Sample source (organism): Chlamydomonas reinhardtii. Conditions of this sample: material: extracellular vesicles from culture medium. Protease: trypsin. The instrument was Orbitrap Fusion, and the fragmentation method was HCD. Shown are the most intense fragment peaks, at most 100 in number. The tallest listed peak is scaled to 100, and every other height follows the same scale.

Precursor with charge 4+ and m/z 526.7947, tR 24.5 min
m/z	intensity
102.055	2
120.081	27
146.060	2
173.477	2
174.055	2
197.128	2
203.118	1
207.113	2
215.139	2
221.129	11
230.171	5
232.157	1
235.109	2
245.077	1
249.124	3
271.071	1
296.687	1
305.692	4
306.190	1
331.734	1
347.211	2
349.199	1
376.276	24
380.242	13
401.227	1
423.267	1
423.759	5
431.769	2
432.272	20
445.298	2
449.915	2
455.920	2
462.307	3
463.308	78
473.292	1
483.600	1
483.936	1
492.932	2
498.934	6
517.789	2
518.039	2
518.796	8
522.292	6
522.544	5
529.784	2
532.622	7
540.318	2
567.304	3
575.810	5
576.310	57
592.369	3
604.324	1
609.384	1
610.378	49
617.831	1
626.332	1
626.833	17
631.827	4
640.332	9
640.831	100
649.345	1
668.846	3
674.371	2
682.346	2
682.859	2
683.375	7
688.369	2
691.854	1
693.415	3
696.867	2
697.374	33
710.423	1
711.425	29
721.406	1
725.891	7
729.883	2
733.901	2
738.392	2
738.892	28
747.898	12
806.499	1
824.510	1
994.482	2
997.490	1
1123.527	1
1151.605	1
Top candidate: [+229.1629]-K[+229.1629]GDSW[+3.9949]DELTFSK[+229.1629]
Estimated confidence: good
Modifications: a TMT 6/10/11-plex tag on the N-terminus, a TMT 6/10/11-plex tag on K1, oxidation to kynurenine on W5 and a TMT 6/10/11-plex tag on K12 | Formula: C86[13C]12H153N18[15N]3O29 | Monoisotopic mass: 2103.1457 Da | Precursor mass error: +1.9 ppm | Share of listed intensity explained: 79% | Bond coverage: 9 of 11 | Organism: Chlamydomonas reinhardtii
Labelled peaks: 376.28 [y1]; 463.31 [y2]; 232.16 [y2^2]; 610.38 [y3]; 305.69 [y3^2]; 711.43 [y4]; 824.51 [y5]; 380.24 [b3^2]; 423.76 [b4^2]; 518.80 [b5^2]; 1151.61 [b6]; 576.31 [b6^2]; 640.83 [b7^2]; 697.37 [b8^2]; 747.90 [b9^2]; 445.30 [y2-H2O]; 592.37 [y3-H2O]; 296.69 [y3-H2O^2]; 693.42 [y4-H2O]; 347.21 [y4-H2O^2]; 806.50 [y5-H2O]; 567.30 [b6-H2O^2]; 631.83 [b7-H2O^2]; 688.37 [b8-H2O^2]; 738.89 [b9-H2O^2]; 522.29 [parent-H2O^4]; 197.13 [internal-LT-H2O]; 207.11 [internal-FS-CO]; 215.14 [internal-LT]; 221.13 [internal-TF-CO]; 235.11 [internal-FS]; 245.08 [internal-DE]; 249.12 [internal-TF]; 102.06 [immonium E]; 120.08 [immonium F]; 230.17 [whole tag]; 522.54 [parent-H2O^4 13C]